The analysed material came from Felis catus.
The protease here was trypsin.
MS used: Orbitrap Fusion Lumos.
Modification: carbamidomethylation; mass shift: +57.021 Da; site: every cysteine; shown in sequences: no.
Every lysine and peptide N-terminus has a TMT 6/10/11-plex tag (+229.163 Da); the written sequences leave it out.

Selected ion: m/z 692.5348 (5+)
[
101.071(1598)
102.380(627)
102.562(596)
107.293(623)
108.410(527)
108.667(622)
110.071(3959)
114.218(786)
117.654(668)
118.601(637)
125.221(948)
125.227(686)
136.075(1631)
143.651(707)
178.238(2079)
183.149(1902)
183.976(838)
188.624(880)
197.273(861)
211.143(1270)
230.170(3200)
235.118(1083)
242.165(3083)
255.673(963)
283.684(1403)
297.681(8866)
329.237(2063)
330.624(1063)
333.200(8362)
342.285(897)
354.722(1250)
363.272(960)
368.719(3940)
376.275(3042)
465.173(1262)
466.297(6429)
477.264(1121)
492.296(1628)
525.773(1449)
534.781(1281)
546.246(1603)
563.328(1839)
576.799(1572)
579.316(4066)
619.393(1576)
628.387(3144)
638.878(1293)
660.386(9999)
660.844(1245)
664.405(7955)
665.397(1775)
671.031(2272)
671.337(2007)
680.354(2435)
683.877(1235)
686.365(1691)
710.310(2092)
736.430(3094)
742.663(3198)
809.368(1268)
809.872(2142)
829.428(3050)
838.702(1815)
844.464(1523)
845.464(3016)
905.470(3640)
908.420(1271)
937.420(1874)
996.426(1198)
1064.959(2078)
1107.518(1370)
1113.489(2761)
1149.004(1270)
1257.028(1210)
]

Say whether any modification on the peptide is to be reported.
No modifications to list.

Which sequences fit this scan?
1. VHQAAPLSEAPHDDAHGNFQYDHEAFLGR (99%)

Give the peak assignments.
101.071 → imm Q
110.071 → imm H
136.075 → imm Y
183.149 → internal PL-CO
211.143 → internal PL
230.170 → whole tag
235.118 → internal PH
297.681 → b3(2+)
329.237 → b1
333.200 → b4(2+)
368.719 → b5(2+)
465.173 → internal PHDD
466.297 → b2
492.296 → y4
563.328 → y5
665.397 → b4
710.310 → y18(3+)
736.430 → b5
742.663 → y19(3+)
829.428 → y7
908.420 → y24(3+)
996.426 → y17(2+)
1064.959 → y18(2+)
1107.518 → y9
1113.489 → y19(2+)
1149.004 → y20(2+)
1257.028 → y22(2+)

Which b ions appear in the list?
b1, b2, b3, b4 and b5.

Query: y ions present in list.
y4, y5, y7, y9, y17, y18, y19, y20, y22 and y24.

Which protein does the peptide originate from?
EF-hand domain-containing protein (RCN3, A0ABI7ZP81), residues 34 to 62.